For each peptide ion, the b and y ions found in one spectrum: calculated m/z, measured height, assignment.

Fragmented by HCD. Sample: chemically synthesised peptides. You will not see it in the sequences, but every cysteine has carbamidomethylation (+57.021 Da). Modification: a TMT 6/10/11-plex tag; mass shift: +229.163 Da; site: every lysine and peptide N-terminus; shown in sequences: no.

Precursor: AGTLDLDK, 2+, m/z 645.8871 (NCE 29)
301.207 21 b1
358.229 7 b2
376.276 100 y1
459.276 14 b3
491.303 11 y2
572.361 13 b4
604.387 63 y3
687.387 73 b5
719.414 14 y4
800.472 9 b6
832.498 10 y5
915.498 88 b7
990.567 24 y7

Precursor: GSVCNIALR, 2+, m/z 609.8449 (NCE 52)
175.119 100 y1
287.192 18 b1
288.203 10 y2
359.240 8 y3
374.224 66 b2
472.324 6 y4
473.292 63 b3
586.367 4 y5
633.323 42 b4
746.398 4 y6
747.366 47 b5
860.450 2 b6
932.498 2 y8

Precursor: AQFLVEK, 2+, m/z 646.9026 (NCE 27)
301.207 88 b1
376.276 87 y1
429.266 100 b2
505.318 72 y2
576.334 71 b3
604.387 86 y3
689.418 79 b4
717.471 73 y4
788.487 54 b5
864.539 59 y5
917.529 42 b6
992.598 46 y6

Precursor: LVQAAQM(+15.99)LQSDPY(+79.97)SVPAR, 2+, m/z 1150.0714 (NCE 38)
175.119 12 y1
343.209 29 y3
343.254 31 b1
442.323 25 b2
529.309 3 y5
570.381 25 b3
641.418 20 b4
712.456 17 b5
840.514 16 b6
869.392 100 y7
984.419 3 y8
987.549 3 b7
1071.451 4 y9
1100.634 2 b8
1228.692 1 b9
1312.593 3 y11
1430.751 3 b11

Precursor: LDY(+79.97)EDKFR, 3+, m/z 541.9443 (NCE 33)
175.119 33 y1
322.187 7 y2
340.226 100 y3 2+
343.254 10 b1
397.740 20 y4 2+
458.281 34 b2
583.776 44 y6 2+
641.289 5 y7 2+
651.823 38 b6 2+
701.311 6 b3
725.357 43 b7 2+
830.353 8 b4
945.380 34 b5

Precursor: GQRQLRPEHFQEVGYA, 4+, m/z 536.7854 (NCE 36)
253.118 10 y2
286.179 2 b3 2+
310.140 2 y3
398.902 2 b8 3+
444.588 7 b9 3+
484.801 2 b6 2+
493.611 11 b10 3+
536.297 55 b11 3+
579.311 100 b12 3+
597.849 6 b8 2+
612.334 16 b13 3+
631.341 56 b14 3+
666.378 7 b9 2+
739.913 7 b10 2+
803.942 4 b11 2+
868.463 11 b12 2+
946.508 6 b14 2+

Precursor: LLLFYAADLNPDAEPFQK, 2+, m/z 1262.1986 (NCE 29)
343.254 18 b1
376.276 18 y1
456.338 32 b2
504.334 9 y2
569.422 45 b3
716.491 50 b4
748.456 100 y4
877.498 14 y5
879.554 41 b5
948.535 45 y6
950.591 45 b6
1021.628 32 b7
1063.562 5 y7
1136.655 59 b8
1160.615 91 y8
1249.739 41 b9
1274.658 36 y9
1363.782 64 b10
1387.742 32 y10
1502.769 18 y11
1573.806 18 y12
1575.862 18 b12
1644.843 23 y13
1646.899 5 b13
1775.942 23 b14
1807.906 14 y14
1954.975 9 y15

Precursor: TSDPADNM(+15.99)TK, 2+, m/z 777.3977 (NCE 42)
331.218 15 b1
376.276 31 y1
418.250 11 b2
477.323 15 y2
533.277 100 b3
630.330 1 b4
701.367 4 b5
738.402 2 y4
816.394 20 b6
930.437 6 b7
1021.519 2 y7

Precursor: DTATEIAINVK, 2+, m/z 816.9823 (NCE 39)
345.197 49 b1
376.276 69 y1
446.245 31 b2
475.344 31 y2
517.282 28 b3
589.387 55 y3
618.330 26 b4
702.471 28 y4
747.372 100 b5
773.508 39 y5
860.456 55 b6
886.592 17 y6
931.493 74 b7
1015.635 9 y7
1044.578 27 b8
1116.683 10 y8
1158.620 19 b9
1187.720 7 y9
1257.689 7 b10
1288.767 6 y10

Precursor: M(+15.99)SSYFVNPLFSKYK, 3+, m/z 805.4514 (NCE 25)
376.276 46 y1
377.206 18 b1
448.802 11 y3 2+
464.238 7 b2
492.318 24 y4 2+
539.339 33 y2
565.852 20 y5 2+
670.921 100 y7 2+
714.333 14 b4
727.942 36 y8 2+
851.011 18 y10 2+
861.401 21 b5
896.597 13 y3
932.542 12 y11 2+
938.508 44 b12 2+
960.470 27 b6
976.058 37 y12 2+
983.629 48 y4
1019.574 55 y13 2+
1074.513 55 b7
1340.834 20 y7

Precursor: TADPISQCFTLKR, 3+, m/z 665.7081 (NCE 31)
175.119 10 y1
331.218 3 b1
517.282 59 b3
614.335 3 b4
634.853 3 y8 2+
727.419 7 b5
739.921 100 y10 2+
797.435 3 y11 2+
832.953 7 y12 2+
911.003 10 b12 2+

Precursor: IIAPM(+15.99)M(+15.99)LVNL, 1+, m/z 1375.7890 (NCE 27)
343.254 16 b1
456.338 35 b2
527.375 100 b3
771.464 8 b5
849.421 66 y7
918.499 15 b6
920.458 15 y8
1031.583 27 b7
1033.542 9 y9
1130.651 32 b8
1244.694 22 b9